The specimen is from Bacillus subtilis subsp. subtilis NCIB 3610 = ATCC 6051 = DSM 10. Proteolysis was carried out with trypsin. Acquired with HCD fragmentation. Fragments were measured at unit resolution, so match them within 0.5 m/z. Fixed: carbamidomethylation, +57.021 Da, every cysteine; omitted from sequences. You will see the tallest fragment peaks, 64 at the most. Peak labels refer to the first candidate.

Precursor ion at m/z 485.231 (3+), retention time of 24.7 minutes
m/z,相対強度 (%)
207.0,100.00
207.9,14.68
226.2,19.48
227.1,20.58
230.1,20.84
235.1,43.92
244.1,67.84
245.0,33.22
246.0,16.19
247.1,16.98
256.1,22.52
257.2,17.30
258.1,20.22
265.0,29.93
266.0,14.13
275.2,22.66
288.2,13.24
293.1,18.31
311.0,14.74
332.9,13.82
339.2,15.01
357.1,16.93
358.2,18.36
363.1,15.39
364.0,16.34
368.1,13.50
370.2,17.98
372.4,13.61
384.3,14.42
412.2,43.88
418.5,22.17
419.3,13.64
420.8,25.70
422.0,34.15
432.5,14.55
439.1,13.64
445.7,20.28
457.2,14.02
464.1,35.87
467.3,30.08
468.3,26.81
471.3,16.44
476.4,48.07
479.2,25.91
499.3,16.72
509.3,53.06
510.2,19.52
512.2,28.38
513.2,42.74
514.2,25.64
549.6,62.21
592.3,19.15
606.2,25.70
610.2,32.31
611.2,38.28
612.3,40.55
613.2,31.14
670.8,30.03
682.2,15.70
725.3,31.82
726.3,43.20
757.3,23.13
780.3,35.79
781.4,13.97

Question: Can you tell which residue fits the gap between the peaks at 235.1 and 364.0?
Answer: The step is 128.9; glutamate (E) has residue mass 129.0 and matches it.

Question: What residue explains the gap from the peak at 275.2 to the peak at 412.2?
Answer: Taking the difference yields 137.0, in agreement with histidine (H), residue mass 137.1.

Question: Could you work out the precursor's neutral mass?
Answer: 1452.671 Da, calculated as (m/z − 1.00728) × 3.

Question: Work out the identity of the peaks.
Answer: 207.0 a2, 235.1 b2, 258.1 y2-NH3, 275.2 y2, 364.0 b3, 412.2 y3, 464.1 y8(2+) or b8-H2O(2+), 509.3 y4, 510.2 y4 iso1, 610.2 y5 or y10(2+), 780.3 y7, 781.4 y7 iso1

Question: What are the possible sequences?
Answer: AYEYM(+15.99)GLTPHQK, 99%